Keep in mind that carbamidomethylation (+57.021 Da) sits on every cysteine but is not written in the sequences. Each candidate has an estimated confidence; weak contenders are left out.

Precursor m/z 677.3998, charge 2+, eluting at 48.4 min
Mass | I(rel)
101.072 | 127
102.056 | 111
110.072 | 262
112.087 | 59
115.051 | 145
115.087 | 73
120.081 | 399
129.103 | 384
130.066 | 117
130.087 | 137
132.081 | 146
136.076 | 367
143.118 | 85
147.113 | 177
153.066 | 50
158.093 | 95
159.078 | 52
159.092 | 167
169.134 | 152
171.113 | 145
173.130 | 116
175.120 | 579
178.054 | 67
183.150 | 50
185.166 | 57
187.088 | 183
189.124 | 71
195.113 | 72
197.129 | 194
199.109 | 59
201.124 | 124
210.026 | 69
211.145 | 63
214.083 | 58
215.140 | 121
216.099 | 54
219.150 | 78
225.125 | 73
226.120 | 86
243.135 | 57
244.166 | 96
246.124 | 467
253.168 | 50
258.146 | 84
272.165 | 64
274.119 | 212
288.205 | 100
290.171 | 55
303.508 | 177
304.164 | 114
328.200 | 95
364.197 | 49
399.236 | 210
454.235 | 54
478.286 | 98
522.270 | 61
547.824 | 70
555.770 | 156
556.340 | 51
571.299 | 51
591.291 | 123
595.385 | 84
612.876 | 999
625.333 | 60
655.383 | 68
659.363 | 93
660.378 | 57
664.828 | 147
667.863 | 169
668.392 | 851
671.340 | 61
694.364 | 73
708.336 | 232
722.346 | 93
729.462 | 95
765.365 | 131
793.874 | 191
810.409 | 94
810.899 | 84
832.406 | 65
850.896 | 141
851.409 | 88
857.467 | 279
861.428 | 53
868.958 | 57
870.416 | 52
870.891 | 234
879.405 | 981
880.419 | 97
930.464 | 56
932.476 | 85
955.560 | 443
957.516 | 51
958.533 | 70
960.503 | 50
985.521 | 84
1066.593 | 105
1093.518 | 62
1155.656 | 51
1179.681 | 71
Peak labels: y11^2 612.88, p-18^2 668.39, y1 175.12, y9 955.56, b3 399.24, a2 215.14, a1 102.06, b10 1066.59, y2 288.21, y9^2 478.29, y1-17 158.09, y3-17 328.20, y7 729.46, b2-18 225.13, b11 1179.68, y10-17^2 547.82, b5 625.33, immonium R-17 112.09, b2 243.14, y10^2 556.34
Likeliest peptide: ELRPETGLLGIR
Confidence: highly likely
Competing matches: nothing close
PTMs: none
Explained intensity: 30%
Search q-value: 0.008
Order not shown by the fragments: P4-E5, T6-G10

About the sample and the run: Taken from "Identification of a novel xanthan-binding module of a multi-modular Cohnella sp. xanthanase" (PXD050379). Sample: Cohnella sp. Sample details: strain: 56 VKM B-36720; genome: JAZDQE000000000; material: culture supernatant (secretome); extract: in-gel tryptic digest. The digesting enzyme was trypsin. Acquisition: HCD on Q Exactive HF.